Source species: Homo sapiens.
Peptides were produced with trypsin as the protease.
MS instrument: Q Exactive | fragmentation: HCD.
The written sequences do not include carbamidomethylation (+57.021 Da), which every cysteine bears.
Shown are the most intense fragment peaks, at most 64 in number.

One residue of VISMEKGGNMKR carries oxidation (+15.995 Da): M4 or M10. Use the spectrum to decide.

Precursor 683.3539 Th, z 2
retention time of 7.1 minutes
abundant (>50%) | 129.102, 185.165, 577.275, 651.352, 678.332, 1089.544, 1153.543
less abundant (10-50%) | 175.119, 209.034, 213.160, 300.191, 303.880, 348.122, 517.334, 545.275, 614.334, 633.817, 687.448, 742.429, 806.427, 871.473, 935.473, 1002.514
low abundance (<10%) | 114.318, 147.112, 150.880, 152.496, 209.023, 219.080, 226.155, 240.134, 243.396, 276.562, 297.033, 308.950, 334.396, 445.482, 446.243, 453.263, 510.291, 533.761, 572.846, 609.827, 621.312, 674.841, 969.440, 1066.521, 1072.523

Looking at y6 at 678.332, y7 at 806.427 and y8 at 935.473, the match is with M10, not with M4. M10 is the modified position, so the peptide reads VISMEKGGNM[+15.9949]KR.

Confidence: 99%
Peak annotations:
175.119  y1
185.165  a2
213.160  b2
219.080  int SM
300.191  b3
348.122  int SME
533.761  y9++
545.275  y10-CH4SO++
577.275  y10++
614.334  y6-CH4SO
621.312  y5
633.817  y11++
651.352  precursor-CH4SO++
674.841  precursor-NH3++
678.332  y6
742.429  y7-CH4SO
806.427  y7
871.473  y8-CH4SO
935.473  y8
1002.514  y9-CH4SO
1066.521  y9
1089.544  y10-CH4SO
1153.543  y10